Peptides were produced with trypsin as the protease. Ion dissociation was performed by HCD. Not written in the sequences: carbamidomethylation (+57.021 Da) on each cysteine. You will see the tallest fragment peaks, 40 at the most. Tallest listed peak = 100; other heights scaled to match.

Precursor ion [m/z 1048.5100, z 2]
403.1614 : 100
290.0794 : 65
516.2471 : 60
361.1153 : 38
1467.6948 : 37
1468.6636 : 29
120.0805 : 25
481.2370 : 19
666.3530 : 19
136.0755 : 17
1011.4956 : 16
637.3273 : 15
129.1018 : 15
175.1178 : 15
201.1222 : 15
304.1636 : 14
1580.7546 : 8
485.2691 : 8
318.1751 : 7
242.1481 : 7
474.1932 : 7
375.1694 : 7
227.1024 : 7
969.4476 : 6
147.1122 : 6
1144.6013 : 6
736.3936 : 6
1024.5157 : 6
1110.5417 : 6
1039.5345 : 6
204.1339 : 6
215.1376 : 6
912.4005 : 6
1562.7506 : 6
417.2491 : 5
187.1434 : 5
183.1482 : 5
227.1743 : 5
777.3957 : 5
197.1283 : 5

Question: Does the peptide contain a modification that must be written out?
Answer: Yes. Mods: carbamylation on the N-terminus.

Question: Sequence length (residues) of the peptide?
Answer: Residue count: 19.

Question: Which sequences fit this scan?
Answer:
#1 [Carbamyl]-DMIILPEMVGSMVGVYNGK [99%]

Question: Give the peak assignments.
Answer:
y1 147.11
y2 204.13
y3 318.18
y4 481.24
y6 637.33
y7 736.39
y10 1011.50
y11 1110.54
y14 1467.69
y15 1580.75
b2 290.08
b3 403.16
b4 516.25
y1-H2O 129.10
y15-H2O 1562.75
a3 375.17
internal PE 227.10
internal II 227.17
imm Y 136.08

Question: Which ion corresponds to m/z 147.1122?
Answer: m/z 147.1122: y1, the last residue (K), charge 1+.

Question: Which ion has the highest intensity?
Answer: m/z 403.1614 is assigned as b3, that is, the first 3 residues (DMI), charge 1+.

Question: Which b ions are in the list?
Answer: b2, b3 and b4.